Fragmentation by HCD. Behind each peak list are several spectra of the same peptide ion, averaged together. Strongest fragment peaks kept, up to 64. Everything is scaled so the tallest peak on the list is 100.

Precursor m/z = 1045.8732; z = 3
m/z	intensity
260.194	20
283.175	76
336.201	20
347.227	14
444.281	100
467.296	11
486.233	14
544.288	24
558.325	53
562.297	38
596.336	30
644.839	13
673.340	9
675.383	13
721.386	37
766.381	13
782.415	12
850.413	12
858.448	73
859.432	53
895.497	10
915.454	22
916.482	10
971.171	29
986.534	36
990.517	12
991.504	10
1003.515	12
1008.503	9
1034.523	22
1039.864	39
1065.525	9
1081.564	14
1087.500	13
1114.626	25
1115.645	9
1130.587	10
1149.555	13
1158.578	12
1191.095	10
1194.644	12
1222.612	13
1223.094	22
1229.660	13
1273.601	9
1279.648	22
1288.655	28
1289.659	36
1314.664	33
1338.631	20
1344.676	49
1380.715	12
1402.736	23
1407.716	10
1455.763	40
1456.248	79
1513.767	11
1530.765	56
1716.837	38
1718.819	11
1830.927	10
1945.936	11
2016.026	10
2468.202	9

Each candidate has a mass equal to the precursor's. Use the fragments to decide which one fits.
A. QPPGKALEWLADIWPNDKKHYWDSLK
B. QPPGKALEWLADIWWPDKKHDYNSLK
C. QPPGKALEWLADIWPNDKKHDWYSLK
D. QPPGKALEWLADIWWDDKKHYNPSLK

QPPGKALEWLADIWWDDKKHYNPSLK (D).

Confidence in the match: near certain
Fragment annotation: y2+ = 260.194, int(PGK) = 283.175, y3+ = 347.227, y4+ = 444.281, int(PGKAL) = 467.296, int(WLAD) = 486.233, y5+ = 558.325, b6-NH3+ = 562.297, b11++ = 596.336, b12-H2O++ = 644.839, b7-NH3+ = 675.383, y6+ = 721.386, y13-NH3++ = 850.413, y7+ = 858.448, y14++ = 915.454, y8+ = 986.534, b9-NH3+ = 990.517, b9-NH3+ isotope = 991.504, y16++ = 1008.503, prec-H2O+++ = 1039.864, y9+ = 1114.626, y9+ isotope = 1115.645, b19-H2O++ = 1130.587, y18-NH3++ = 1149.555, y19++ = 1222.612, y19++ isotope = 1223.094, y10+ = 1229.660, b12-H2O+ = 1288.655, b21++ = 1289.659, y21++ = 1314.664, y11+ = 1344.676, b13-NH3+ = 1402.736, y24++ = 1455.763, y24++ isotope = 1456.248, y12-NH3+ = 1513.767, y12+ = 1530.765, y13+ = 1716.837, y16+ = 2016.026